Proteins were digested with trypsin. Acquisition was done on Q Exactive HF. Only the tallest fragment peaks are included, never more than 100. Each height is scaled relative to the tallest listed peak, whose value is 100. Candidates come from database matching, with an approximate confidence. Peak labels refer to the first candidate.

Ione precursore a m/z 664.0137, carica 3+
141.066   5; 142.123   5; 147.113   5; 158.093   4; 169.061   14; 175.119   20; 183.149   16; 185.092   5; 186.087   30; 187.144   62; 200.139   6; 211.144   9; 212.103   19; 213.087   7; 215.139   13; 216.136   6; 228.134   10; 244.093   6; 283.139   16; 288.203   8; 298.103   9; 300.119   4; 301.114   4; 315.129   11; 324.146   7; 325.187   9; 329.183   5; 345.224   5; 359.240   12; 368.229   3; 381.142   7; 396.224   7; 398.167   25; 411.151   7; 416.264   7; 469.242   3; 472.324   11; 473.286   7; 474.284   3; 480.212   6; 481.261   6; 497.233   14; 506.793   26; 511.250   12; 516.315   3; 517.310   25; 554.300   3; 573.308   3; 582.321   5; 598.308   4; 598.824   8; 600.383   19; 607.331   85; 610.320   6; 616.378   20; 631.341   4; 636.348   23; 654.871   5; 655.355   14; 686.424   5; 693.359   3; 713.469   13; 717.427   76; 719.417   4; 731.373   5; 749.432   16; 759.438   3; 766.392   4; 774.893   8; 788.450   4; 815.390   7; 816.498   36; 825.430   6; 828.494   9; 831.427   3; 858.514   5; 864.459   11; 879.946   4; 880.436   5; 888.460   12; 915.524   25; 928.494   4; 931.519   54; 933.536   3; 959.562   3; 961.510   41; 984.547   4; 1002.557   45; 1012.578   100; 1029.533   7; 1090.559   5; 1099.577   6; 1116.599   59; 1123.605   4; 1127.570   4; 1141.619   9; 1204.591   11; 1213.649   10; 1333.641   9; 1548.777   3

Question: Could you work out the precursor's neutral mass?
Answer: Using (m/z − 1.00728) × 3, the mass is 1989.019 Da.

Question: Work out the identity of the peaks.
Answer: y1 +R (175.119) | y2 +I (288.203) | y3 +A (359.240) | y4 +N (473.286) | y5 +Y (636.348) | y6 +I (749.432) | y7 +D (864.459) | y8 +P (961.510) | y8++ (481.261) | y9 +E (1090.559) | y10 +N (1204.591) | y11 +E (1333.641) | y12++ +K (731.373) | y13 +S (1548.777) | y13++ (774.893) | y14++ +L (831.427) | y15++ +N (888.460) | b2 +TI (215.139) | b3 +N (329.183) | b9 (1029.533) | y1-NH3 (158.093) | y15-NH3++ (879.946) | a2 (187.144)

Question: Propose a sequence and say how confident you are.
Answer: TINLSKENEPDIYNAIR
Probability: 99%